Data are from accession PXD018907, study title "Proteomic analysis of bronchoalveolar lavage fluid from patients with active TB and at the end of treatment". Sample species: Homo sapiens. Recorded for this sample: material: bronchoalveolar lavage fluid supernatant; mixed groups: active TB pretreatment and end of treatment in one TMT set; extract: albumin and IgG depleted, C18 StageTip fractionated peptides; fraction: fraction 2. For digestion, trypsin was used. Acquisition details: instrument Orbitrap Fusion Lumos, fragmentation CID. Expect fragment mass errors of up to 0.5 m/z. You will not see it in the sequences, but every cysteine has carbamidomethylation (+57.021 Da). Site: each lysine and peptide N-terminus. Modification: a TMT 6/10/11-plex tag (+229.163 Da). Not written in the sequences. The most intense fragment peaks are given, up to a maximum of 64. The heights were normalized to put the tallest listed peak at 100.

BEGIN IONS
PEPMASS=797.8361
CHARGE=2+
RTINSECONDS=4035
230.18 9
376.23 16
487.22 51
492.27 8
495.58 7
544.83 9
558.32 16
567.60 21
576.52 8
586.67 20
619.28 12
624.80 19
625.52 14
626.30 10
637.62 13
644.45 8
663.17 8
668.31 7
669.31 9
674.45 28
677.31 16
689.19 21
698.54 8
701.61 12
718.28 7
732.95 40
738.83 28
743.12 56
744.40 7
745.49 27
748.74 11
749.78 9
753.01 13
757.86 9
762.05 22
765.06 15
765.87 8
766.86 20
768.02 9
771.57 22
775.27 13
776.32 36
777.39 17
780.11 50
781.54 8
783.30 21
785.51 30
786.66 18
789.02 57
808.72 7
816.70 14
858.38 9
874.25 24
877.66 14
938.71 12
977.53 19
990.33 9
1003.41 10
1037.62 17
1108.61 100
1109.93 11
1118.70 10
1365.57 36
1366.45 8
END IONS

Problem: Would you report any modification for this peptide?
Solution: No reportable modification.

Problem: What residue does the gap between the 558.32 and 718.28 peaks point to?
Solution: gap=159.96; residue=cysteine (C) with carbamidomethylation; residue mass=160.03

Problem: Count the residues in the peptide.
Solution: 11 residues long.

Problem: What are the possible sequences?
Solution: {"FDPCQCAPCPN": "high"}

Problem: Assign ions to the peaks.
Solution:
230.18 y2
487.22 y4
492.27 b2
558.32 y5
718.28 y6
789.02 p-H2O^2
877.66 b5
1037.62 b6
1108.61 b7
1365.57 b9
1366.45 b9 13C